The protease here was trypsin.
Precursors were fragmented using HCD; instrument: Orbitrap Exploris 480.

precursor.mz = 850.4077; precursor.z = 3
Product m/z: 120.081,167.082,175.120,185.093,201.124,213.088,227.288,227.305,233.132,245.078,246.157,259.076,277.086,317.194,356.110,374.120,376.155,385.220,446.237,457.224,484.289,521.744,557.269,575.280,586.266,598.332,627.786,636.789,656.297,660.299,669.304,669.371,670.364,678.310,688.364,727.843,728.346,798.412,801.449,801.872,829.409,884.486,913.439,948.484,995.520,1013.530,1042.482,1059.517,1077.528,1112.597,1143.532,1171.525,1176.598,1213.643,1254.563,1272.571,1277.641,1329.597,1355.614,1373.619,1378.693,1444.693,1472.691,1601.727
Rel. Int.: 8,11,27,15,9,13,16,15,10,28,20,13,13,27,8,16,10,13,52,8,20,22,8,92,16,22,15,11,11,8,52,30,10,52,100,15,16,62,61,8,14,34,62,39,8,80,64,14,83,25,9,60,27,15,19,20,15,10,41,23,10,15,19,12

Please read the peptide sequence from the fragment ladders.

The 3+ precursor ion, m/z 850.4077, has neutral mass 2548.201 Da.

y ions: C-terminus first, starting mass water plus a proton (19.018):
y1 175.120: +156.102 = R
y2 246.157: +71.037 = A
y3 317.194: +71.037 = A
y4 446.237: +129.043 = E
y5 575.280: +129.043 = E
y6 688.364: +113.084 = L/I
y7 801.449: +113.085 = L/I
y8 948.484: +147.035 = M(+15.99)
y9 1077.528: +129.044 = E
y10 1176.598: +99.070 = V
y11 1277.641: +101.043 = T
y12 1378.693: +101.052 = T
Delta mass, final y ion to intact peptide (MH+): 1170.52 = a gap, not read here

Stepping through the b ions from the N-terminus, beginning from a proton (1.007):
b? 385.220: +384.213 = a gap, not read here
b? 484.289: +99.069 = V
b? 598.332: +114.043 = N
b? 669.371: +71.039 = A
b? 798.412: +129.041 = E
b? 913.439: +115.027 = D
b? 1042.482: +129.043 = E
b? 1171.525: +129.043 = E
b? 1272.571: +101.046 = T
b? 1373.619: +101.048 = T
b? 1472.691: +99.072 = V
b? 1601.727: +129.036 = E

That gives [gap 384.213]VNAEDEETTVEM[Oxidation]LLEEAAR; these steps do not settle the rest. Mass does not tell L from I, so L stands for either.

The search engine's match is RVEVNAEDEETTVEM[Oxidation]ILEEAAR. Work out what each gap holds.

384.213 = RVE (calculated 384.212)
Its calculated mass is 2548.196 Da, and the precursor gives 2548.201.

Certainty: very high, 99%
Ions assigned:
120.081,b2-NH3 2+
175.120,y1
201.124,internal-TV
245.078,internal-ED
246.157,y2
259.076,internal-EM[Oxidation]-H2O
277.086,internal-EM[Oxidation]
317.194,y3
356.110,internal-EDE-H2O
374.120,internal-EDE
376.155,internal-VEM[Oxidation]
385.220,b3
446.237,y4
457.224,b8 2+
484.289,b4
521.744,b9 2+
557.269,y5-H2O
575.280,y5
586.266,b10 2+
598.332,b5
627.786,b11-H2O 2+
636.789,b11 2+
669.371,b6
678.310,b12-H2O 2+
688.364,y6
727.843,b13-H2O 2+
728.346,b13-H2O 2+ 13C
798.412,b7
801.449,y7
884.486,y8-CH4SO
913.439,b8
948.484,y8
1013.530,y9-CH4SO
1042.482,b9
1059.517,y9-H2O
1077.528,y9
1112.597,y10-CH4SO
1143.532,b20-H2O 2+
1171.525,b10
1176.598,y10
1213.643,y11-CH4SO
1254.563,b11-H2O
1272.571,b11
1277.641,y11
1355.614,b12-H2O
1373.619,b12
1378.693,y12
1444.693,a13
1472.691,b13
1601.727,b14